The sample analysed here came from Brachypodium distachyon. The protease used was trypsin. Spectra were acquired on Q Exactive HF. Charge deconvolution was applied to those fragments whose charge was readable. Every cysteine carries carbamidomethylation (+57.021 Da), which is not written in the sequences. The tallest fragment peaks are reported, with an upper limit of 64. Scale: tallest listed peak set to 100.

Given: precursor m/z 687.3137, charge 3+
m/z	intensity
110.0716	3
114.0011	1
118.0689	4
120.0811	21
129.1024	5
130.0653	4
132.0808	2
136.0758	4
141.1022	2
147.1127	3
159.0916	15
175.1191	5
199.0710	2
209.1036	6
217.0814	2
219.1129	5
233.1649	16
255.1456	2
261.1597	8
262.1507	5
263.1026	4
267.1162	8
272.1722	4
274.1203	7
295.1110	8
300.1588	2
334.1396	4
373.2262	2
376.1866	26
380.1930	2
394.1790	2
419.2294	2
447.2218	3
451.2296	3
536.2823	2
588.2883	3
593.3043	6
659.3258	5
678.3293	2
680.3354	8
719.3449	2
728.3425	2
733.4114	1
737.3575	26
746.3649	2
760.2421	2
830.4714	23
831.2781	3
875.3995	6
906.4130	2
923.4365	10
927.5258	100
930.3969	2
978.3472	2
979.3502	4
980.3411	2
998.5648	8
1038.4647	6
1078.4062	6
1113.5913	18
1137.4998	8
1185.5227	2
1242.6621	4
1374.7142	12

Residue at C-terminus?
Arginine, R.

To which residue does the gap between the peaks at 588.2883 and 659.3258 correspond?
The two peaks differ by 71.0375; this matches alanine (A), residue mass 71.0371.

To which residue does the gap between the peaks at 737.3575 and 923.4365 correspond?
The gap equals 186.0790 and corresponds to tryptophan (W), which has a residue mass of 186.0793.

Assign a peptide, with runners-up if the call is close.
AHPGGPAASEFDWGSGYTPR
How sure: confident

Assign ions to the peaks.
m/z 737.3575: y7
m/z 120.0811: F immonium
m/z 159.0916: W immonium
m/z 923.4365: y8
m/z 680.3354: y6
m/z 1137.4998: b12
m/z 1038.4647: y9
m/z 875.3995: b10
m/z 593.3043: y5
m/z 209.1036: b2
m/z 659.3258: b8
m/z 175.1191: y1
m/z 136.0758: Y immonium
m/z 272.1722: y2
m/z 588.2883: b7
m/z 110.0716: H immonium
m/z 451.2296: int PGGPAA
m/z 1185.5227: y10
m/z 719.3449: y7-H2O
m/z 728.3425: b9-H2O
m/z 536.2823: y4
m/z 255.1456: y2-NH3
m/z 906.4130: y8-NH3
m/z 380.1930: int PGGPA
m/z 746.3649: b9